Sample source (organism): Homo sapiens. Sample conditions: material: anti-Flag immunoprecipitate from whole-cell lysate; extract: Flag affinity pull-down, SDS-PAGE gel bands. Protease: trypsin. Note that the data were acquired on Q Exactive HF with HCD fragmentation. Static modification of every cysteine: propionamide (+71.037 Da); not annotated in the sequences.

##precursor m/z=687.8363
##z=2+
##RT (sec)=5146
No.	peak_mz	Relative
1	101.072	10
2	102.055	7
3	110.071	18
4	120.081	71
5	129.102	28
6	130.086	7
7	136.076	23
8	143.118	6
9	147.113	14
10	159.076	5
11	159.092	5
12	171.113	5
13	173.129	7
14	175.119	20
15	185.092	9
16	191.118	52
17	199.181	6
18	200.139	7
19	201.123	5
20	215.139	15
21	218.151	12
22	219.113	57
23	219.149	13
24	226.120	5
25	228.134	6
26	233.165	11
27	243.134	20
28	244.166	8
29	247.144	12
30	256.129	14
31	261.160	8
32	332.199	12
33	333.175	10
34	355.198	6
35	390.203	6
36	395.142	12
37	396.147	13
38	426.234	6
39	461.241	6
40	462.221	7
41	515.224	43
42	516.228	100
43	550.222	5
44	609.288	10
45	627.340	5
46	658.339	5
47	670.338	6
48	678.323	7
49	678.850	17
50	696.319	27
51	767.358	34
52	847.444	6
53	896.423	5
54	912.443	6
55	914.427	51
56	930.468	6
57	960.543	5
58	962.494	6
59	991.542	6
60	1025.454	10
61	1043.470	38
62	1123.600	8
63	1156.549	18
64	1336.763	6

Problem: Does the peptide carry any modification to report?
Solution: Nope.

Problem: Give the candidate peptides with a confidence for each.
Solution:
1) AFIEFASFEDAK (99%)

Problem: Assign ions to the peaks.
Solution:
147.113	y1
218.151	y2
333.175	y3
462.221	y4
609.288	y5
696.319	y6
767.358	y7
914.427	y8
1043.470	y9
1156.549	y10
219.113	b2
332.199	b3
461.241	b4
129.102	y1-H2O
130.086	y1-NH3
200.139	y2-H2O
201.123	y2-NH3
896.423	y8-H2O
1025.454	y9-H2O
191.118	a2
159.076	int. AS
215.139	int. IE-CO
233.165	int. FI-CO
243.134	int. IE
261.160	int. FI
390.203	int. FIE
102.055	immonium E
120.081	immonium F

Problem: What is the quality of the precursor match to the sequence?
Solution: The calculated value is m/z 687.8324, and the resulting error is +5.6 ppm.

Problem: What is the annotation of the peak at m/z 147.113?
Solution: Identity of m/z 147.113: y1 - the last residue (K), charge 1+.